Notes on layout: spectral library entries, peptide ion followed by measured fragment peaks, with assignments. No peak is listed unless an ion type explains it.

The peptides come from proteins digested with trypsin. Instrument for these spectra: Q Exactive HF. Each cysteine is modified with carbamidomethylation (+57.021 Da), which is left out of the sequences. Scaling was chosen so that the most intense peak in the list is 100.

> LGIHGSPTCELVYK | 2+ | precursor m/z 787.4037
110.0715, 100 <H immonium>
129.1022, 48 <y1-H2O>
130.0863, 27 <y1-NH3>
133.0429, 28 <C(cam) immonium>
136.0756, 53 <Y immonium>
143.1178, 13 <a2>
147.1125, 53 <y1>
171.1121, 13 <b2>
282.1185, 13 <HGS internal>
292.1648, 13 <y2-H2O>
310.1755, 95 <y2>
393.2597, 32 <a4>
409.2433, 20 <y3>
421.2545, 27 <b4>
488.1771, 14 <PTCE internal>
526.7447, 28 <b10^2>
547.2969, 15 <b6-H2O>
565.3081, 32 <b6>
601.2641, 20 <PTCEL internal>
645.8098, 51 <y11^2>
700.3293, 13 <PTCELV internal>
1009.4966, 33 <y8>
1052.4823, 51 <b10>
1096.5288, 14 <y9>
1153.5574, 52 <y10>
1165.5686, 39 <b11>
1264.6399, 21 <b12>
Estimated confidence: high, 99%

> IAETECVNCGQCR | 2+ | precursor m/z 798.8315
133.0429, 7 <C(cam) immonium>
157.1337, 42 <a2>
175.1189, 23 <y1>
185.1290, 69 <b2>
201.0873, 10 <AE internal>
213.0859, 24 <ET-H2O internal>
231.0984, 8 <ET internal>
284.1240, 6 <AET-H2O internal>
302.1359, 7 <AET internal>
314.1699, 13 <b3>
335.1486, 12 <y2>
415.2192, 5 <b4>
520.2288, 32 <y4>
680.2568, 34 <y5>
777.2725, 19 <y6-NH3>
794.3003, 100 <y6>
893.3702, 54 <y7>
1053.4020, 82 <y8>
1182.4346, 47 <y9>
1283.5044, 44 <y10>
1412.5240, 12 <y11>
Estimated confidence: high, 99%

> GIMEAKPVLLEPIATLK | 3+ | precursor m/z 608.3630
129.1022, 100 <y1-H2O>
130.0862, 26 <y1-NH3>
143.1177, 91 <a2>
147.1126, 47 <y1>
171.1127, 21 <b2>
260.1953, 16 <y2>
282.1809, 19 <PIA internal>
310.2108, 15 <PVL internal>
321.7110, 18 <y6^2>
332.1255, 12 <MEA internal>
361.2435, 14 <y3>
383.2262, 12 <PIAT internal>
432.2822, 28 <y4>
438.3044, 10 <KPVL internal>
642.4175, 81 <y6>
753.4507, 11 <y7-H2O>
771.4617, 19 <y7>
826.4470, 17 <b8>
884.5329, 11 <y8>
939.5345, 18 <b9>
1193.7434, 16 <y11>
Estimated confidence: high, 99%

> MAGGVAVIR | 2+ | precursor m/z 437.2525
72.0814, 36 <V immonium>
86.0970, 60 <L/I immonium>
101.0714, 6 <AG-CO internal>
104.0532, 100 <M immonium>
129.0660, 4 <AG internal>
143.1177, 12 <VA-CO internal>
158.0925, 3 <y1-NH3>
171.1124, 8 <VA internal>
175.0899, 75 <a2>
175.1177, 28 <y1>
185.1647, 5 <VI-CO internal>
186.0875, 5 <AGG internal>
203.0846, 24 <b2>
213.1593, 3 <VI internal>
214.1183, 5 <GGV internal>
228.1333, 2 <GVA internal>
260.1059, 5 <b3>
271.1767, 8 <y2-NH3>
285.1553, 11 <AGGV internal>
288.2018, 5 <y2>
317.1270, 4 <b4>
370.2454, 2 <y3-NH3>
387.2699, 5 <y3>
458.3073, 22 <y4>
557.3772, 4 <y5>
614.3949, 8 <y6>
671.4197, 45 <y7>
742.4562, 25 <y8>
Estimated confidence: high, 99%